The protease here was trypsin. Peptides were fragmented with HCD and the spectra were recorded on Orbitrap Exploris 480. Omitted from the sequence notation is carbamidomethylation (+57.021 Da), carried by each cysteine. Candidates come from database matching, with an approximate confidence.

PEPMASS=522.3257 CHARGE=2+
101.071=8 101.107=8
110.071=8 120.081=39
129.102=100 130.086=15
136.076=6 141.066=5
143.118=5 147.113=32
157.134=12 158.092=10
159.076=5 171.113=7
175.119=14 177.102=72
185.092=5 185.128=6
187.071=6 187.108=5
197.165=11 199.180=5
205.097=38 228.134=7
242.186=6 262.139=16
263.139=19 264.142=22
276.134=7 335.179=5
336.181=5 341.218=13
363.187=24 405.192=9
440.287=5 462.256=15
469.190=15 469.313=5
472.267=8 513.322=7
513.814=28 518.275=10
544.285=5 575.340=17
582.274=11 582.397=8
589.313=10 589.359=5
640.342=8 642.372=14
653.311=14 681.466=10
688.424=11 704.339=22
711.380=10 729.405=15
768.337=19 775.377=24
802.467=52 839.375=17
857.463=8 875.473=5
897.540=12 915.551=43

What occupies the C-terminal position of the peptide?
K = lysine.

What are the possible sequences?
KLNLLVTDK
Probability correct: 99%

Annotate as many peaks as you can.
101.11 (a1) | 129.10 (y1-H2O) | 130.09 (y1-NH3) | 147.11 (y1) | 242.19 (b2) | 262.14 (y2) | 341.22 (internal LNL) | 363.19 (y3) | 440.29 (internal NLLV) | 462.26 (y4) | 469.31 (b4) | 513.32 (precursor-H2O 2+) | 513.81 (precursor-NH3 2+) | 575.34 (y5) | 582.40 (b5) | 681.47 (b6) | 688.42 (y6) | 802.47 (y7) | 897.54 (b8) | 915.55 (y8)
Apparently also in the isolation window: GFADAIM[Oxidation]M[Oxidation]R/2 at m/z 522.24, with 175.12 (y1) | 205.10 (b2) | 276.13 (b3) | 469.19 (y3) | 582.27 (y4) | 653.31 (y5) | 768.34 (y6) | 839.38 (y7)